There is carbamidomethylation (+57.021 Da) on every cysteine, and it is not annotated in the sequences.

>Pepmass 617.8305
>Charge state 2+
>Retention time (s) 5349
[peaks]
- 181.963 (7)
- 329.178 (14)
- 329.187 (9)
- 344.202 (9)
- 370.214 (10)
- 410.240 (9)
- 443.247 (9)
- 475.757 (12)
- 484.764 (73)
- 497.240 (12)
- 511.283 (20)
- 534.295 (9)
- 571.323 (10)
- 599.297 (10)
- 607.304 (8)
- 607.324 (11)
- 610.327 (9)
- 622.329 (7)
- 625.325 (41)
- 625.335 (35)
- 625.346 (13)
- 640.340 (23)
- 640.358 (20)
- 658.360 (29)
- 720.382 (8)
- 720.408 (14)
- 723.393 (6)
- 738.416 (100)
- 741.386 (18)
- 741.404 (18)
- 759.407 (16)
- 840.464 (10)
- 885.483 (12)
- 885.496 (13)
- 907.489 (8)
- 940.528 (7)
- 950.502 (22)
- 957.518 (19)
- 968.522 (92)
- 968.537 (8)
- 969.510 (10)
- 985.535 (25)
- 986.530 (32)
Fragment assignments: y4 at 497.24, y5 +I at 610.33, b3 +VQT at 329.18, b7 at 625.34, b8 +I at 738.42, b9 +F at 885.48, b10 +T at 986.53, y7-H2O at 720.38, b7-H2O at 607.32, b8-H2O at 720.41, b10-H2O at 968.52, b10-NH3 at 969.51, internal PAGAI at 410.24
Putative peptide: VQTPAGAIFTVM
How sure: 0.85
PTMs: none
Precursor mass error: +3.0 ppm
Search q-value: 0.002
Protein match: Baseplate protein J-like barrel domain-containing protein (A0A6M4B7M4)
Stretches of unproven order: V1-T3, P4-A7, V11-M12

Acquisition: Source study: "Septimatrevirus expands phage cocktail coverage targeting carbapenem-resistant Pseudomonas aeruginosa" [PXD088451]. Proteolytic enzyme: trypsin. Measurements were performed with timsTOF HT as the instrument.